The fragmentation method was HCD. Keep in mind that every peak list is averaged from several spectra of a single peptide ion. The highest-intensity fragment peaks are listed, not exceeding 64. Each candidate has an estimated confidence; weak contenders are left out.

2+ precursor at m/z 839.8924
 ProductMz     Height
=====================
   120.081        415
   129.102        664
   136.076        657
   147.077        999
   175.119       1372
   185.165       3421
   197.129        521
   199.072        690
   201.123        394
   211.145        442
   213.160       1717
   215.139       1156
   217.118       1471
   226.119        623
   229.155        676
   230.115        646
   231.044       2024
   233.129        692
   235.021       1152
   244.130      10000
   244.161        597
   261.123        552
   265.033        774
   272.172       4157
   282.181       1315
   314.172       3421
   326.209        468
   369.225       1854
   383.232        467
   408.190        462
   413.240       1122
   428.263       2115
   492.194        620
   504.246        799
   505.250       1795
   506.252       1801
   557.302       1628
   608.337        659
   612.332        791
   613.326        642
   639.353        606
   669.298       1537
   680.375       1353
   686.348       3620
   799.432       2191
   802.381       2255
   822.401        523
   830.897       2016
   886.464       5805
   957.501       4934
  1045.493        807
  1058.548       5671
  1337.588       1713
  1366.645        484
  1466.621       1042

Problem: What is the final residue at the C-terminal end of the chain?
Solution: Arginine, R.

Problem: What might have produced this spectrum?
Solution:
  VLC(gsh)TASIEEGVPR [very high, 99%]

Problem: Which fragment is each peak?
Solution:
* 175.119 = y(1)+
* 185.165 = a(2)+
* 197.129 = internal VP
* 201.123 = internal SI
* 213.160 = b(2)+
* 272.172 = y(2)+
* 428.263 = y(4)+
* 557.302 = y(5)+
* 686.348 = y(6)+
* 799.432 = y(7)+
* 886.464 = y(8)+
* 957.501 = y(9)+
* 1058.548 = y(10)+
* 1466.621 = y(11)+

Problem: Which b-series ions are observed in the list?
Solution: b2.

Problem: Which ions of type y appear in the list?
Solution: y1, y2, y4, y5, y6, y7, y8, y9, y10 and y11.